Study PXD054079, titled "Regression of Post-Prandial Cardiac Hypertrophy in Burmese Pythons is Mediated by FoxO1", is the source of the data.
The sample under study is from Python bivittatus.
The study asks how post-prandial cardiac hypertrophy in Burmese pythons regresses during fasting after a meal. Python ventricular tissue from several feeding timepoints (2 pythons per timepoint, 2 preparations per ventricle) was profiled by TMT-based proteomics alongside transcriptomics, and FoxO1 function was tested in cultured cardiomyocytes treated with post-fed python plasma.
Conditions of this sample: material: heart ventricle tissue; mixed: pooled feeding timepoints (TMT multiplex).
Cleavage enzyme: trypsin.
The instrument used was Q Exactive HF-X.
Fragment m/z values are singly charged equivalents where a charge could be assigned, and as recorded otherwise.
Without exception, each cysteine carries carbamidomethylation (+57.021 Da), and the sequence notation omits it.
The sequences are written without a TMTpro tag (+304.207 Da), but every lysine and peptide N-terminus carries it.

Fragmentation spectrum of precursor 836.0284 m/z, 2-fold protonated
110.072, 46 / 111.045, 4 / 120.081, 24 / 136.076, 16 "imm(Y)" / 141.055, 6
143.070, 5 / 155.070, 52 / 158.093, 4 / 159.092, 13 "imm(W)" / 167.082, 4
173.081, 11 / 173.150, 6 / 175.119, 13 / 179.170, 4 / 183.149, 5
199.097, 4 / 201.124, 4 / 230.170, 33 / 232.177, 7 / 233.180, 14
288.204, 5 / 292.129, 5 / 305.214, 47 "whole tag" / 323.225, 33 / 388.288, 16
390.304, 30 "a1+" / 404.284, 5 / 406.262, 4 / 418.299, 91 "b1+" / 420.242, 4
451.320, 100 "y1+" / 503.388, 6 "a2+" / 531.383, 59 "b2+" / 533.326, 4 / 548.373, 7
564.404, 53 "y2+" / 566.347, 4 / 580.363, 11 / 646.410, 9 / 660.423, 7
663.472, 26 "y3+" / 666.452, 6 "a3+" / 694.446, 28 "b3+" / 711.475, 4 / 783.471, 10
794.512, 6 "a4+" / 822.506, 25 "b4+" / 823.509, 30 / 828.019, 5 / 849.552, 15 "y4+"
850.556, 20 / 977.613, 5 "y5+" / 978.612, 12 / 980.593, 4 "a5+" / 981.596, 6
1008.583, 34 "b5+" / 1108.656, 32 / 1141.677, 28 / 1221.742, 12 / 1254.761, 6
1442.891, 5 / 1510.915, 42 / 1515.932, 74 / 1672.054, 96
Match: LIYQWVLK
Est. probability: 99%
Molecular formula: C70[13C]14H133N13[15N]4O17
Calculated mass: 1670.0416 Da
Precursor mass error: +0.4 ppm
Share of listed intensity explained: 43%
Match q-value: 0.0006
Protein match: Vacuolar protein-sorting-associated protein 25 (VPS25, A0A9F2WFS6)
Residues: 109-116
Neutral mass: 1670.042 Da
Residues the ladder does not order: none